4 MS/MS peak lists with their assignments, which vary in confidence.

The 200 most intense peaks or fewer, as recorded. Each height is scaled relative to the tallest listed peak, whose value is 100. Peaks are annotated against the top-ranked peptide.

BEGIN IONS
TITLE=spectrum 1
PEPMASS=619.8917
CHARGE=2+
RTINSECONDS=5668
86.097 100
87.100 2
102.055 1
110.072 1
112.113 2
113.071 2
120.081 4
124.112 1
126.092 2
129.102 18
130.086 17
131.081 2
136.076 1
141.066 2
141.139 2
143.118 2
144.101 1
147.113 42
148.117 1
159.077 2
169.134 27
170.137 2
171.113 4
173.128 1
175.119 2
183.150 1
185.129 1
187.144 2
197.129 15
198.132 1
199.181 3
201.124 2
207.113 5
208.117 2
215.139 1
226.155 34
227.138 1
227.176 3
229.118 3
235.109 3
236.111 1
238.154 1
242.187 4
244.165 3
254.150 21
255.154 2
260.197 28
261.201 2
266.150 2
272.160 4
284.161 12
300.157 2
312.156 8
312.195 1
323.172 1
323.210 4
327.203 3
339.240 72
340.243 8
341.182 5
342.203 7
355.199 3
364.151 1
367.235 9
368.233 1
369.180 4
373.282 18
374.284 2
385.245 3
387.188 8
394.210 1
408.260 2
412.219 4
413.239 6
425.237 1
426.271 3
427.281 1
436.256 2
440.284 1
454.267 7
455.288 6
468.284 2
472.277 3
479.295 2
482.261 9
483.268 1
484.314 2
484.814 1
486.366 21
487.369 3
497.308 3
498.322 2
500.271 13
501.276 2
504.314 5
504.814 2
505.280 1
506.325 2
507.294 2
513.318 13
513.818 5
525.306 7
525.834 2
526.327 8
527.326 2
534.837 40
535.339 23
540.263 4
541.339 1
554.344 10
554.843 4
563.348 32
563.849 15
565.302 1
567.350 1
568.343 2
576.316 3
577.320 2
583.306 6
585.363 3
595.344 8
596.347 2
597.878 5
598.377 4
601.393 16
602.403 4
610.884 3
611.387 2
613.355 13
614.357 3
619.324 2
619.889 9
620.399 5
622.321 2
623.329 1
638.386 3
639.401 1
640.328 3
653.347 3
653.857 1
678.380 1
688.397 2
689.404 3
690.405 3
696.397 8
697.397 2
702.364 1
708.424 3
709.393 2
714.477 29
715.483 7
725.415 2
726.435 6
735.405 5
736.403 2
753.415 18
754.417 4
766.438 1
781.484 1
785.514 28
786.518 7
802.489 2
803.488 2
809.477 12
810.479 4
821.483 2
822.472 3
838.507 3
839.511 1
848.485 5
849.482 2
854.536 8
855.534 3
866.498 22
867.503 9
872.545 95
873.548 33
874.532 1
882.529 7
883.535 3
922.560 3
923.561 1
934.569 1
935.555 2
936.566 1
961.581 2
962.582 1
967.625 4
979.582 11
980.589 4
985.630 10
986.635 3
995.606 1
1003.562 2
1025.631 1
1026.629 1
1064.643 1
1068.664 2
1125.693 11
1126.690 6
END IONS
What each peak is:
y1	147.113
y2	260.197
y3	373.282
y4	486.366
y5	601.393
y6	714.477
y7	785.514
y8	872.545
y9	985.630
y10	1068.664
y10(2+)	534.837
y11	1125.693
y11(2+)	563.348
b2	171.113
b3	254.150
b4	367.235
b5	454.267
b6	525.306
b7	638.386
b8	753.415
b9	866.498
b10	979.582
y1-H2O	129.102
y1-NH3	130.086
y2-H2O	242.187
y8-H2O	854.536
y9-H2O	967.625
y9-H2O(2+)	484.314
y10-H2O(2+)	525.834
y10-NH3(2+)	526.327
y11-H2O(2+)	554.344
b5-H2O	436.256
b6-H2O	507.294
b8-H2O	735.405
b9-H2O	848.485
b10-H2O	961.581
a2	143.118
a3	226.155
a4	339.240
a5	426.271
a6	497.308
a8	725.415
a9	838.507
p-H2O(2+)	610.884
p(2+)	619.889
internal GT[-18.0106]-CO	113.071
internal SA-CO	131.081
internal GT[-18.0106]	141.066
internal SA	159.077
internal T[-18.0106]L-CO	169.134
internal LS-CO	173.128
internal AL	185.129
internal T[-18.0106]L	197.129
internal IL-CO	199.181
internal LS	201.124
internal IL	227.176
internal LD	229.118
internal T[-18.0106]LS-H2O	266.150
internal LSA	272.160
internal T[-18.0106]LS	284.161
internal ALD	300.157
internal GT[-18.0106]LS	341.182
internal LDI	342.203
internal T[-18.0106]LSA	355.199
internal LSAL	385.245
internal SALD	387.188
internal ALDI	413.239
internal LDIL	455.288
Imm-L/I	86.097
Imm-L/I 13C	87.100
y1 13C	148.117
internal T[-18.0106]L-CO 13C	170.137
internal T[-18.0106]L 13C	198.132
b3 13C	255.154
y2 13C	261.201
a4 13C	340.243
y3 13C	374.284
y9-H2O(2+) 13C	484.814
y4 13C	487.369
y10(2+) 13C	535.339
y11-H2O(2+) 13C	554.843
y11(2+) 13C	563.849
p-H2O(2+) 13C	611.387
y6 13C	715.483
b8-H2O 13C	736.403
b8 13C	754.417
y7 13C	786.518
a9 13C	839.511
b9-H2O 13C	849.482
y8-H2O 13C	855.534
b9 13C	867.503
y8 13C	873.548
b10-H2O 13C	962.582
b10 13C	980.589
y9 13C	986.635
y11 13C	1126.690
Candidate: LGT[-18.0106]LSALDILIK (prob. 0.70); alternatively LGTLS[-18.0106]ALDILIK (prob. 0.10)
The fragments leave the site open.

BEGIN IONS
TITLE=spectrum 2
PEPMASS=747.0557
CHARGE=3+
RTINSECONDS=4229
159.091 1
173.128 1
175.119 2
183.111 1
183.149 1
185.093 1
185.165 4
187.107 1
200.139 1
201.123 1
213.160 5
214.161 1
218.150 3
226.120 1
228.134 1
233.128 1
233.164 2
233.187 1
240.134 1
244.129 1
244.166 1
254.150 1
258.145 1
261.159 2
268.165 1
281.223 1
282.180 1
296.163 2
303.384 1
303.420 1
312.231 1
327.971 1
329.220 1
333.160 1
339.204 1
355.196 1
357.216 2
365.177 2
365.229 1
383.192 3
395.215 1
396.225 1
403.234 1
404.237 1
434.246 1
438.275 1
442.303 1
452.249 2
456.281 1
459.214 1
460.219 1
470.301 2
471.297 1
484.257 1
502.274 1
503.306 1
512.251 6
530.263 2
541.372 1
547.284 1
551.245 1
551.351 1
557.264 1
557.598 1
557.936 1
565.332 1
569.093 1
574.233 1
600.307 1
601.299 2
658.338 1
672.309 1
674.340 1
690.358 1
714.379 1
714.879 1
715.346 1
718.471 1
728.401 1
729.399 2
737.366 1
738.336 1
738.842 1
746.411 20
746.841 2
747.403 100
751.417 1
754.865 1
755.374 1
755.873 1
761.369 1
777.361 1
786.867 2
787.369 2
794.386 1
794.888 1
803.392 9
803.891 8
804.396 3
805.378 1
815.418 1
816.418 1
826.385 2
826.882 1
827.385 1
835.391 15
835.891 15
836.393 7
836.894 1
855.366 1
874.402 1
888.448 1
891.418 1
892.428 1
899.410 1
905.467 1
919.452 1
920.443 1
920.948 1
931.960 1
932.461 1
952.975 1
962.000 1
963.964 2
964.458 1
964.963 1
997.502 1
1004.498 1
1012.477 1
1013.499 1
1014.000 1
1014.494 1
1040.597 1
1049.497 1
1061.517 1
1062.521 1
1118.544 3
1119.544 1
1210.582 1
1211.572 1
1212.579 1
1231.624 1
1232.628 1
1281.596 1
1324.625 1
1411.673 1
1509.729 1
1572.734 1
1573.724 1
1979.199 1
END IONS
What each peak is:
y1	175.119
y3	459.214
y4	574.233
y6	815.418
y12(2+)	738.336
y13	1572.734
y13(2+)	786.867
y14(2+)	835.391
y16(2+)	920.443
y17(2+)	963.964
y18(2+)	1013.499
b2	213.160
b3	312.231
b5	456.281
y3-CH4SO	395.215
y6-CH4SO	751.417
y12-CH4SO	1411.673
y13-CH4SO(2+)	754.865
y14-CH4SO(2+)	803.392
y14-H2O(2+)	826.385
y16-CH4SO(2+)	888.448
y17-CH4SO(2+)	931.960
y18-H2O(2+)	1004.498
y19-NH3(2+)	1061.517
b5-H2O	438.275
b6-H2O	551.351
a2	185.165
internal VSG-H2O	226.120
internal SGL-H2O	240.134
internal VSG	244.129
internal SGL	258.145
internal GLP	268.165
internal SGLP	355.196
internal DLK	357.216
Imm-W	159.091
b2 13C	214.161
y3 13C	460.219
y12(2+) 13C	738.842
y13(2+) 13C	787.369
y14-CH4SO(2+) 13C	803.891
y14-CH4SO(2+) 13C2	804.396
y6 13C	816.418
y14-H2O(2+) 13C	826.882
y14-H2O(2+) 13C2	827.385
y14(2+) 13C	835.891
y14(2+) 13C2	836.393
y14(2+) 13C3	836.894
y16(2+) 13C	920.948
y17-CH4SO(2+) 13C	932.461
y17(2+) 13C	964.458
y17(2+) 13C2	964.963
y18(2+) 13C	1014.000
y18(2+) 13C2	1014.494
y13 13C	1573.724
Candidate: VLVSGLPPSGSWQDLKDHM[+15.9949]R as its M+1 isotope (prob. 0.98)
Chemical formula: C98H156N28O30S | Matched intensity: 35% | Taxon: Homo sapiens

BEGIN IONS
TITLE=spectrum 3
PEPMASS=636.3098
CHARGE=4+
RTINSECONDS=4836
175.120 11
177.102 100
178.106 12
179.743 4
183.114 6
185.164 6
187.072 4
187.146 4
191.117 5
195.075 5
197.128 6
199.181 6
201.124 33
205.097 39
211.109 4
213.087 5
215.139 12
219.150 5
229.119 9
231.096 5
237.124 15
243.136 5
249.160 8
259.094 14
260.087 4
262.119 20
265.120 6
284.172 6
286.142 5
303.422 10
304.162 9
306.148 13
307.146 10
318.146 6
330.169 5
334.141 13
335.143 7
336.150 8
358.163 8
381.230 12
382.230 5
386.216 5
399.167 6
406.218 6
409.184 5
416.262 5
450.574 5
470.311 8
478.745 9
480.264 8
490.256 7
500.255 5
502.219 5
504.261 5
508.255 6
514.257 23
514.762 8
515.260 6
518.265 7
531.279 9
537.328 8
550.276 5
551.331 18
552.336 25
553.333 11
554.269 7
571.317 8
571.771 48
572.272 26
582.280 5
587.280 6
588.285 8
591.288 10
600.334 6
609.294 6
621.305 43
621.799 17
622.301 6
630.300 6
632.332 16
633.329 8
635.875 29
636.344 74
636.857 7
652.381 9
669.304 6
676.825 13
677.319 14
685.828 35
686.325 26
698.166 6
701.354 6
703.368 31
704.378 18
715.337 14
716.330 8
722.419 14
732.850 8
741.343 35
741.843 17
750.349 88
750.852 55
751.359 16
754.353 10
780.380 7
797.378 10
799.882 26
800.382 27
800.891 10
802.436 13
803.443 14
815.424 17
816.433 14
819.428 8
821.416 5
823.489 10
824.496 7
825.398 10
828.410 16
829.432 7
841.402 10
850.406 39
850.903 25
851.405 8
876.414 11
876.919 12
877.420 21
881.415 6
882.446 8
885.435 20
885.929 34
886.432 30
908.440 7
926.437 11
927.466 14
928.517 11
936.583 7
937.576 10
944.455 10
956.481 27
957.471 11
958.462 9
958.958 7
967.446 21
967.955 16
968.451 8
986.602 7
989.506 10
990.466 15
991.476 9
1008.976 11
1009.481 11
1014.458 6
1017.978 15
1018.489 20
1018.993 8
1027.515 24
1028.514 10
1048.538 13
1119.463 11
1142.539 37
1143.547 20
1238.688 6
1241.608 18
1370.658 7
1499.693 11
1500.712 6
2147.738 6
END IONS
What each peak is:
y2	284.172
y3	381.230
y3(2+)	191.117
y4	537.328
y6	722.419
y7	885.435
y8	956.481
y8(2+)	478.745
y9	1027.515
y9(2+)	514.257
y10	1142.539
y10(2+)	571.771
y11	1241.608
y11(2+)	621.305
y12	1370.658
y12(2+)	685.828
y13	1499.693
y13(2+)	750.349
y14(2+)	799.882
y15(2+)	850.406
y16(2+)	885.929
y17(2+)	967.446
y18(2+)	1017.978
b2	205.097
b3	262.119
b4	409.184
b5	508.255
b6	609.294
b9	944.455
y12-H2O(2+)	676.825
y12-NH3(2+)	677.319
y13-H2O(2+)	741.343
y15-H2O(2+)	841.402
y16-NH3(2+)	877.420
y17-H2O(2+)	958.462
y18-H2O(2+)	1008.976
b6-H2O	591.288
b7-H2O	754.353
b8-H2O	825.398
b9-H2O	926.437
a2	177.102
a5	480.264
internal VT-H2O	183.114
internal DA	187.072
internal VT	201.124
internal VE-H2O	211.109
internal VE	229.119
internal EE-CO	231.096
internal TY-CO	237.124
internal EE	259.094
internal TY	265.120
internal VDA	286.142
internal TVE	330.169
internal VEE	358.163
a2 13C	178.106
y3 13C	382.230
y9(2+) 13C	514.762
y9(2+) 13C2	515.260
y10(2+) 13C	572.272
y12(2+) 13C	686.325
y13-H2O(2+) 13C	741.843
y13(2+) 13C	750.852
y13(2+) 13C2	751.359
y14(2+) 13C	800.382
y15(2+) 13C	850.903
y15(2+) 13C2	851.405
y16(2+) 13C	886.432
y17-H2O(2+) 13C	958.958
y17(2+) 13C	967.955
y17(2+) 13C2	968.451
y18-H2O(2+) 13C	1009.481
y18(2+) 13C	1018.489
y18(2+) 13C2	1018.993
y9 13C	1028.514
y10 13C	1143.547
Candidate: GFGFVTYATVEEVDAAM[+31.9898]NARPHK (prob. 0.90)
Chemical formula: C112H168N30O36S | Matched intensity: 60%

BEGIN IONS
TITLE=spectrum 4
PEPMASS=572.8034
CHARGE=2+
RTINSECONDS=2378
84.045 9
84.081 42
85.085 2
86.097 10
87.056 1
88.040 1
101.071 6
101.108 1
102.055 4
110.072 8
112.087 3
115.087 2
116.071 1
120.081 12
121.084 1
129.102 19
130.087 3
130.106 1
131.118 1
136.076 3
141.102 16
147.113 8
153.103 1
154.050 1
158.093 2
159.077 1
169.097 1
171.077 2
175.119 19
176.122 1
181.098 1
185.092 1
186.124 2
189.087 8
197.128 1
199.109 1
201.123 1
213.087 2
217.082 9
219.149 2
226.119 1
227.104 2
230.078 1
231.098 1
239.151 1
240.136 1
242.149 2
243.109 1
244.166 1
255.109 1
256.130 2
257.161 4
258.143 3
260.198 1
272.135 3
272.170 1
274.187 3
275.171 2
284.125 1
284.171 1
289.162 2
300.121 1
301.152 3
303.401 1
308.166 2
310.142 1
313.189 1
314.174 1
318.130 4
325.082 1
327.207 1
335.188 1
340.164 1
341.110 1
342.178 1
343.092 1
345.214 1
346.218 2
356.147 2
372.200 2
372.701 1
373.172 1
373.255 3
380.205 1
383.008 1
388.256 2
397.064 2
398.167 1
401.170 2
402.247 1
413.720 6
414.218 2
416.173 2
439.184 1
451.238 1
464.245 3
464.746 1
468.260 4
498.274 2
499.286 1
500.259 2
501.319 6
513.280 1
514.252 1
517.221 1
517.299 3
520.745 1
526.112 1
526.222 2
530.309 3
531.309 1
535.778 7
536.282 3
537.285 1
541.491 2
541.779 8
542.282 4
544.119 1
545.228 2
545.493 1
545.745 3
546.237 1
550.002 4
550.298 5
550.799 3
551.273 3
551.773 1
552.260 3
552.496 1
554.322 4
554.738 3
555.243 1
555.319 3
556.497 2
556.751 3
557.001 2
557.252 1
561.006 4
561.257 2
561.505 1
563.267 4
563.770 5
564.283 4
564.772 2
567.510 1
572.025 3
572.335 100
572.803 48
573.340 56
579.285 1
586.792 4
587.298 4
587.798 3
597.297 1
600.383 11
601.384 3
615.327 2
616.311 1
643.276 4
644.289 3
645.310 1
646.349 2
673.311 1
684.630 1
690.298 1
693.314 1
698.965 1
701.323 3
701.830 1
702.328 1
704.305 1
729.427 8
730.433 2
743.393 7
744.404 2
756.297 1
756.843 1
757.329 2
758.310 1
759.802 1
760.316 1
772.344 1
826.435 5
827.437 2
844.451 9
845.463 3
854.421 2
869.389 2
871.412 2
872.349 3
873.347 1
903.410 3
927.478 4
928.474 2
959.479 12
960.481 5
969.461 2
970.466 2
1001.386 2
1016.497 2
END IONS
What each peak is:
y1	175.119
y2	274.187
y3	373.255
y4	501.319
y5	600.383
y6	729.427
y7	844.451
y8	1016.497
b2	301.152
b3	416.173
b4	545.228
b5	644.289
b6	772.344
b7	871.412
y1-NH3	158.093
y2-NH3	257.161
y7-H2O	826.435
y7-H2O(2+)	413.720
b2-NH3	284.125
b3-H2O	398.167
a1	101.108
p-NH3(2+)	564.283
p(2+)	572.803
Imm-E-H2O	84.045
Imm-K-NH3	84.081
Imm-D	88.040
Imm-Q	101.071
Imm-E	102.055
Imm-R-NH3	112.087
Imm-K-NH3 13C	85.085
y1 13C	176.122
y7-H2O(2+) 13C	414.218
y5 13C	601.384
y6 13C	730.433
y7-H2O 13C	827.437
Candidate: KD[+57.0215]DEVQVVR (prob. 0.35); alternatively [+57.0215]-KDDEVQVVR (prob. 0.25); alternatively K[+57.0215]DDEVQVVR (prob. 0.15)
The fragments leave the site open.

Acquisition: Source species: Homo sapiens. Proteins were cut into peptides with trypsin. MS instrument: Q Exactive HF | fragmentation: HCD.